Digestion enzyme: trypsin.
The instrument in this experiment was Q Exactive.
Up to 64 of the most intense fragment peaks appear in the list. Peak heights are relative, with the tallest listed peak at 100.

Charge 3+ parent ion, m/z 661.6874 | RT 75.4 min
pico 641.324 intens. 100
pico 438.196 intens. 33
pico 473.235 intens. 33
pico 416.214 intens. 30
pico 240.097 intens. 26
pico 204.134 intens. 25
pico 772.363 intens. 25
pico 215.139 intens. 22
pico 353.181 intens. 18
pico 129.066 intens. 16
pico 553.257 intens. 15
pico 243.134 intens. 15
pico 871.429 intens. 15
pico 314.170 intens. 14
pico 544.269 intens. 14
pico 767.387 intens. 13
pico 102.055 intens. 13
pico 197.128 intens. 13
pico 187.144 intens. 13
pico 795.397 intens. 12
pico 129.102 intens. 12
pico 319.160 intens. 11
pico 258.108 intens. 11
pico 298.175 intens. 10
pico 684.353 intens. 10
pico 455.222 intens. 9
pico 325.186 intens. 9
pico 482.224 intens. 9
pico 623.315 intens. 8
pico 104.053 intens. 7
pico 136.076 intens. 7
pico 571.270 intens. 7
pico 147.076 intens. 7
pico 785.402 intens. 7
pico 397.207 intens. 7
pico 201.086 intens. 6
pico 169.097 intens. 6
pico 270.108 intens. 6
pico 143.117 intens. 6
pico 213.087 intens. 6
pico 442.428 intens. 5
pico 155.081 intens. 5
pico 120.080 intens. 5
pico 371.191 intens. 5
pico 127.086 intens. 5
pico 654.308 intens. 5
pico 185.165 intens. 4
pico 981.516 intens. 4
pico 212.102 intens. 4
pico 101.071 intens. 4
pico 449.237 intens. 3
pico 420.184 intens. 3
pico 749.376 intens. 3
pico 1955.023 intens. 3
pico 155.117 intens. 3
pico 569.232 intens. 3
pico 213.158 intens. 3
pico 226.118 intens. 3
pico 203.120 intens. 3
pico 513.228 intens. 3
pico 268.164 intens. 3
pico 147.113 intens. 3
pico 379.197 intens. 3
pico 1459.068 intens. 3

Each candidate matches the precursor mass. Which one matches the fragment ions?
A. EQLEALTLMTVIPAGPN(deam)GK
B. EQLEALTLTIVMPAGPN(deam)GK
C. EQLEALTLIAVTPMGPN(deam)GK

EQLEALTLTIVMPAGPN(deam)GK, listed as B.

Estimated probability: 99%
Assigned peaks: y7 641.324 | int. PAGPN(deam) 438.196 | y5 473.235 | y4 416.214 | b2-H2O 240.097 | y2 204.134 | y8 772.363 | int. LT 215.139 | b3-H2O 353.181 | int. AG 129.066 | b5-H2O 553.257 | int. LE 243.134 | y9 871.429 | int. LEA 314.170 | y6 544.269 | b7-H2O 767.387 | a1 102.055 | int. LT-H2O 197.128 | int. LT-CO 187.144 | y1-H2O 129.102 | y3 319.160 | b2 258.108 | b6 684.353 | b4-H2O 482.224 | Imm-M 104.053 | b5 571.270 | b7 785.402 | int. EA 201.086 | int. PA 169.097 | int. GPN(deam) 270.108 | int. PN(deam) 213.087 | int. GP 155.081 | b3 371.191 | int. GP-CO 127.086 | int. IV-CO 185.165 | b9-H2O 981.516 | Imm-Q 101.071 | int. IV 213.158 | int. PAG 226.118 | y1 147.113